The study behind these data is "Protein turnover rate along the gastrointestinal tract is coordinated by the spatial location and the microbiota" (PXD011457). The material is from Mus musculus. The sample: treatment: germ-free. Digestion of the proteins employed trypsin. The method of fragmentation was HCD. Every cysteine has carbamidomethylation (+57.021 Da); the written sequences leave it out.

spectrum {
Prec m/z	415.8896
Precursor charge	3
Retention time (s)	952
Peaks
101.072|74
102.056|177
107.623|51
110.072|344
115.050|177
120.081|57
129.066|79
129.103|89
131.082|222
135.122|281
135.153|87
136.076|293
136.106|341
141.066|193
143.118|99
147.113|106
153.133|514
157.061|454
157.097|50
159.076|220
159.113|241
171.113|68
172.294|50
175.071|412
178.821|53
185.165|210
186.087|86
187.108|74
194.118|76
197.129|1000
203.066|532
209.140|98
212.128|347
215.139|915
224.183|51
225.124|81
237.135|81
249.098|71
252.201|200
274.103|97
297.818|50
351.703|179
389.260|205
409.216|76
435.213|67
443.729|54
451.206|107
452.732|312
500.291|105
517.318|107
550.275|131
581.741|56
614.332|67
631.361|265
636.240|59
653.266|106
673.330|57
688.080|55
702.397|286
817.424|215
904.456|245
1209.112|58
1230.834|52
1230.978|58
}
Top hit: ELVSDANQHVK[+6.0201] (99%)
Chemical formula: C46[13C]6H86N16O19
Calculated mass: 1244.6456 Da
Matched intensity: 58%
Cleavages seen: 8 of 10
Source protein: Serine/threonine-protein phosphatase 2A 65 kDa regulatory subunit A alpha isoform (Ppp2r1a, Q76MZ3)
Measured neutral mass: 1244.647 Da
Annotated peaks: {"153.133": "y1", "252.201": "y2", "389.260": "y3", "517.318": "y4", "631.361": "y5", "702.397": "y6", "351.703": "y6^2", "817.424": "y7", "409.216": "y7^2", "904.456": "y8", "452.732": "y8^2", "135.122": "y1-H2O", "136.106": "y1-NH3", "500.291": "y4-NH3", "614.332": "y5-NH3", "443.729": "y8-H2O^2", "225.124": "b2-H2O", "102.056": "a1", "215.139": "a2", "159.113": "VS-CO internal", "175.071": "SD-CO internal", "186.087": "AN internal", "187.108": "VS internal", "203.066": "SD internal", "209.140": "HV-CO internal", "237.135": "HV internal", "274.103": "SDA internal", "451.206": "ANQH internal", "101.072": "Imm-Q", "110.072": "Imm-H"}